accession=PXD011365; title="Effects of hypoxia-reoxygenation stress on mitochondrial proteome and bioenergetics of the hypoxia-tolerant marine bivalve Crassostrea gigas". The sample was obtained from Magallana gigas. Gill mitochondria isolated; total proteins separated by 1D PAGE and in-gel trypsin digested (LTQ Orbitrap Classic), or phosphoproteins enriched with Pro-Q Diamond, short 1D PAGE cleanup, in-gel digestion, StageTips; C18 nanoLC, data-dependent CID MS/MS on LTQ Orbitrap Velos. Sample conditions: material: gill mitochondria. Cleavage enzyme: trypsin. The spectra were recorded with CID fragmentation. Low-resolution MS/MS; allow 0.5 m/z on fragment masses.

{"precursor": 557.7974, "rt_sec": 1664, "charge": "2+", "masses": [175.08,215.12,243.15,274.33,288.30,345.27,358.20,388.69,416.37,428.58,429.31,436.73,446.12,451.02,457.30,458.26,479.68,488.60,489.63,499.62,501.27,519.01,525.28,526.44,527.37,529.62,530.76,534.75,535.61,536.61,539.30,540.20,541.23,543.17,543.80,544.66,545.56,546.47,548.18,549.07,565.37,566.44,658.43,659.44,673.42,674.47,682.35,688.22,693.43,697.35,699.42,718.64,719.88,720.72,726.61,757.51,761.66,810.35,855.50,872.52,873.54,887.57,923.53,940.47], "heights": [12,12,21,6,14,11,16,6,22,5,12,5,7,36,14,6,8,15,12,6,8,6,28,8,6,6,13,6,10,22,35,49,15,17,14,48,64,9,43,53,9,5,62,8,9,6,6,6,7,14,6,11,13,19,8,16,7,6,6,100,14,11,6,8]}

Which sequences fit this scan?
LEDVNQQLR (99%)

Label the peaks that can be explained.
175.08	y_1
215.12	a_2
243.15	b_2
288.30	y_2
358.20	b_3
416.37	y_3
429.31	a_4
436.73	y_7(2+)
457.30	b_4
501.27	y_8(2+)
549.07	precursor-H2O(2+)
658.43	y_5
659.44	y_5 M+1
682.35	b_6-NH3
699.42	b_6
757.51	y_6
810.35	b_7-NH3
855.50	y_7-NH3
872.52	y_7
873.54	y_7 M+1
923.53	b_8-NH3
940.47	b_8

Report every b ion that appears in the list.
b2, b3, b4, b6 and b8.